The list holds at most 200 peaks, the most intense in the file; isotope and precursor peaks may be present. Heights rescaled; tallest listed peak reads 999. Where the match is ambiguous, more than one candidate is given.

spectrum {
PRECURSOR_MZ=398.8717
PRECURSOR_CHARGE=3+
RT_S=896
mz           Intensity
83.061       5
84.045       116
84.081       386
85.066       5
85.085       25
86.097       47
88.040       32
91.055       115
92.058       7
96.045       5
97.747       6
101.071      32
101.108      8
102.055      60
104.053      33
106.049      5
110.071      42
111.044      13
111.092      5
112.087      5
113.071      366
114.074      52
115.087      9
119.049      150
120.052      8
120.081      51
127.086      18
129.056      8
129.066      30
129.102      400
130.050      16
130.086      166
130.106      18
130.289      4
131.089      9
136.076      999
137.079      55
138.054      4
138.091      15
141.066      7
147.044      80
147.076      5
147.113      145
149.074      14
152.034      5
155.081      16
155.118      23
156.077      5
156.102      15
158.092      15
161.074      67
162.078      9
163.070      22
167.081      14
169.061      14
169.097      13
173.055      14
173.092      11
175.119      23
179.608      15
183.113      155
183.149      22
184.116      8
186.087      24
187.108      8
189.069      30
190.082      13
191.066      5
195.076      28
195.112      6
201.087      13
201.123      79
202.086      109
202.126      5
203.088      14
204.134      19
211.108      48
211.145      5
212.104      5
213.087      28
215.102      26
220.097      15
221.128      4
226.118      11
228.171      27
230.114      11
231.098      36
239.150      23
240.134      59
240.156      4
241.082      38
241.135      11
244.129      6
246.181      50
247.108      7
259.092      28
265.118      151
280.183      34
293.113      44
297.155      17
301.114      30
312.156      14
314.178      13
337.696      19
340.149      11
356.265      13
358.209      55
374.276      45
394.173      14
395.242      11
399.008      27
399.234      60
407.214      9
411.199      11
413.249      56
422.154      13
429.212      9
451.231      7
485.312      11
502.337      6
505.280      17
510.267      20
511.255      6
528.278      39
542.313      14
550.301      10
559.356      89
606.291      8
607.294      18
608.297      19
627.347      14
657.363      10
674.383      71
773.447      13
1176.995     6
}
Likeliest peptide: YEEVDGQKVK
Confidence: almost certain
Alternatives: nothing close
Modifications: none; Molecular formula: C52H83N13O19; Precursor mass error: +0.4 ppm; Intensity explained: 53%; Neutral mass: 1193.593 Da; Order not shown by the fragments: Y1-E2
Ions assigned:
147.113 y1
246.181 y2
374.276 y3
502.337 y4
559.356 y5
280.183 y5 2+
674.383 y6
337.696 y6 2+
773.447 y7
293.113 b2
422.154 b3
129.102 y1-H2O
130.086 y1-NH3
228.171 y2-H2O
356.265 y3-H2O
485.312 y4-NH3
265.118 a2
301.114 internal DGQ
413.249 internal GQKV
84.045 imm. E-H2O
84.081 imm. K-NH3
88.040 imm. D
101.071 imm. Q
101.108 imm. K
102.055 imm. E
136.076 imm. Y
85.085 imm. K-NH3 M+1
130.106 y1-H2O M+1
131.089 y1-NH3 M+1
137.079 imm. Y M+1

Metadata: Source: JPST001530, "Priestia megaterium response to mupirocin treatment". Sample from Priestia megaterium NBRC 15308 = ATCC 14581. Proteins were proteolysed with trypsin. MS/MS acquired on Q Exactive.